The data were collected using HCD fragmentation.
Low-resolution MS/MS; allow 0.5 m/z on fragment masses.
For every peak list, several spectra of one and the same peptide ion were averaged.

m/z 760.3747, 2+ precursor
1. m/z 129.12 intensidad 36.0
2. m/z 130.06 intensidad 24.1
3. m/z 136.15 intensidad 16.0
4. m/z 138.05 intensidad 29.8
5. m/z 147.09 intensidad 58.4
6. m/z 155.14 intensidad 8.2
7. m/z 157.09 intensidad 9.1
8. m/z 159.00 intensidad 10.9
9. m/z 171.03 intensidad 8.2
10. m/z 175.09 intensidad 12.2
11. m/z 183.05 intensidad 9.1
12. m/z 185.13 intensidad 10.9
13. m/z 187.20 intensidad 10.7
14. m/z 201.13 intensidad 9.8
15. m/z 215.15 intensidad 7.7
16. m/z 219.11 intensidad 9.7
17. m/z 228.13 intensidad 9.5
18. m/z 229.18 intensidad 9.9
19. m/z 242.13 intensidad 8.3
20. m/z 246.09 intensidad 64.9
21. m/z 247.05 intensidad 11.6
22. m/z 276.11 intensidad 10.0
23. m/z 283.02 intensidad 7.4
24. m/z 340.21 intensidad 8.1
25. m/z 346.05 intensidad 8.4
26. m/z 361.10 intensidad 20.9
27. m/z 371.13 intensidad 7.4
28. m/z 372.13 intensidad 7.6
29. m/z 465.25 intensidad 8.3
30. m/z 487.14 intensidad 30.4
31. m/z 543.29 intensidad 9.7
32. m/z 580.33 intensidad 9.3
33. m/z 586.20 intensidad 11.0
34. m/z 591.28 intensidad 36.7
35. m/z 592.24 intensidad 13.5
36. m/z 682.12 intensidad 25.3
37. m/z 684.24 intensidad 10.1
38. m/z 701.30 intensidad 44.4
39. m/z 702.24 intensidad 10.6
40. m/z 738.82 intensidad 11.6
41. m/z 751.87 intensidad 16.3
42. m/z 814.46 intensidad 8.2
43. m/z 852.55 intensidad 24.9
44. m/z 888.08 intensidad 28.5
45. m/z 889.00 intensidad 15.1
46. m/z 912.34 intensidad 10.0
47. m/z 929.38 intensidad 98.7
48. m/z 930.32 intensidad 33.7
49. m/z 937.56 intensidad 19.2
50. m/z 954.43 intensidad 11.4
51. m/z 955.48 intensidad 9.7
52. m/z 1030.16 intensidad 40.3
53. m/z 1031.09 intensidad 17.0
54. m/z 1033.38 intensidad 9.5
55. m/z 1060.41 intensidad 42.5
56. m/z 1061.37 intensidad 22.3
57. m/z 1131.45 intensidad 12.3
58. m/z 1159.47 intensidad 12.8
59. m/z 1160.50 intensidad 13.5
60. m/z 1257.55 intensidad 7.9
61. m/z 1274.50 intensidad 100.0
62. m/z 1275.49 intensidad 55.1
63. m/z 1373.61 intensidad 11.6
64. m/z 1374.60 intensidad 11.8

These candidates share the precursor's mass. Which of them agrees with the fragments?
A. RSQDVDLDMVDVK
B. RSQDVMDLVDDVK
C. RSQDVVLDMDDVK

Best fit: A
Ion matches (b and y): 18 for A, 12 for B and 12 for C.

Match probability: 99%
Assigned peaks: 147.09 y1; 246.09 y2; 361.10 y3; 591.28 y5; 1033.38 y9; 372.13 b3; 487.14 b4; 586.20 b5; 701.30 b6; 814.46 b7; 929.38 b8; 465.25 b8++; 1060.41 b9; 1159.47 b10; 580.33 b10++; 1274.50 b11; 1373.61 b12; 228.13 y2-H2O; 229.18 y2-NH3; 684.24 b6-NH3; 912.34 b8-NH3; 1257.55 b11-NH3; 129.12 a1; 1131.45 y10-NH3 or a10; 592.24 y5 isotope; 702.24 b6 isotope; 930.32 b8 isotope; 1061.37 b9 isotope; 1275.49 b11 isotope; 1374.60 b12 isotope